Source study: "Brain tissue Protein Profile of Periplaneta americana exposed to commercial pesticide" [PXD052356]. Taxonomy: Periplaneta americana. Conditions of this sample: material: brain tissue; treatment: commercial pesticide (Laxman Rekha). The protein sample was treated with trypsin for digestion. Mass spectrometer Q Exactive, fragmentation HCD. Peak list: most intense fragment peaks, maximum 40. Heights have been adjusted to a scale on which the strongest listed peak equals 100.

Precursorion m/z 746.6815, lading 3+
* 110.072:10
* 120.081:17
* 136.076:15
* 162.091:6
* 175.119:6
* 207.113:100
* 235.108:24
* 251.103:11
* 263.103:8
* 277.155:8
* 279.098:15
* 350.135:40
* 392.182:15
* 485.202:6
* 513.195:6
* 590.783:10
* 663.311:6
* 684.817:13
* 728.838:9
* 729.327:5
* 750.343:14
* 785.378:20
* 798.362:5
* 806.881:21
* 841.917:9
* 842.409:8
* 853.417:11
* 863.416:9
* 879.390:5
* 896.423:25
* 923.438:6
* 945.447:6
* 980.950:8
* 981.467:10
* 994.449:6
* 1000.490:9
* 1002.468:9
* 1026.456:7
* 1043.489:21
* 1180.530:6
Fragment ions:
175.119	y1
896.423	y7
1043.489	y8
590.783	y9²⁺
684.817	y11²⁺
750.343	y12²⁺
806.881	y13²⁺
863.416	y14²⁺
1002.468	y16²⁺
235.108	b2
350.135	b3
513.195	b4
879.390	y7-NH3
1026.456	y8-NH3
798.362	y13-NH3²⁺
207.113	a2
485.202	a4
251.103	internal DY-CO
263.103	internal FD
277.155	internal YL
279.098	internal DY
392.182	internal DYL
110.072	Imm-H
120.081	Imm-F
136.076	Imm-Y
Putative IDs:
#1 SFDYLLMSTHFGNYEK[+43.0058]SR 55%
#2 something unlisted 45%